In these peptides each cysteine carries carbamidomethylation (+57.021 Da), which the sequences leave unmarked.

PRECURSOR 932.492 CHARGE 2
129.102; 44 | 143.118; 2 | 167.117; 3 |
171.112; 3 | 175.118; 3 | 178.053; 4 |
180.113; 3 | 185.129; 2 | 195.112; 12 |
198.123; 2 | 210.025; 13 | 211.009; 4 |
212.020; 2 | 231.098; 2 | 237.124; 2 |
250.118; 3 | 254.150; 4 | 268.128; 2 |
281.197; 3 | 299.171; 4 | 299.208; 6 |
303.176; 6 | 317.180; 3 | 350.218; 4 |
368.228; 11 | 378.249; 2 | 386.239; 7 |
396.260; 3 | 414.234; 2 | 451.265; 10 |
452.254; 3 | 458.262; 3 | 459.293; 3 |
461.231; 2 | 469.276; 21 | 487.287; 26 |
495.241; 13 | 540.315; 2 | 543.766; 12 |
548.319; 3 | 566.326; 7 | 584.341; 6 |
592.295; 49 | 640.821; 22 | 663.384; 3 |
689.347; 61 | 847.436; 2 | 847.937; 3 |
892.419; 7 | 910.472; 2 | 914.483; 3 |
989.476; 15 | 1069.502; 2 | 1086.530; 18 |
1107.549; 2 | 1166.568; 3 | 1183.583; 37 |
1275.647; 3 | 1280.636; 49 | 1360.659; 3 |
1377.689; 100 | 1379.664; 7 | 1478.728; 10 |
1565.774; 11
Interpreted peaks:
mz,ion
175.118,y1 +R
303.176,y2 +Q
892.419,y8
989.476,y9 +P
495.241,y9^2
1086.530,y10 +P
543.766,y10^2
1183.583,y11 +P
592.295,y11^2
1280.636,y12 +P
640.821,y12^2
1377.689,y13 +P
689.347,y13^2
1478.728,y14 +T
1565.774,y15 +S
847.436,y16^2 +K
171.112,b2 +GL
299.208,b3 +K
386.239,b4 +S
487.287,b5 +T
584.341,b6 +P
1069.502,y10-NH3
1166.568,y11-NH3
1360.659,y13-NH3
281.197,b3-H2O
368.228,b4-H2O
469.276,b5-H2O
566.326,b6-H2O
663.384,b7-H2O
143.118,a2
459.293,a5
167.117,int. PP-CO
195.112,int. PP
299.171,int. KST-H2O
317.180,int. KST
414.234,int. KSTP
847.937,y16^2 iso1
Proposed sequence: GLKSTPPPPPPGFSSNQR
Posterior probability: 0.99
Runners-up: none in contention
Mods: none
Molecular formula: C83H130N24O25
Share of listed intensity explained: 80%
Stretches of unproven order: G1-L2, P11-N16

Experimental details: Species of origin: Arabidopsis thaliana. Digest: trypsin.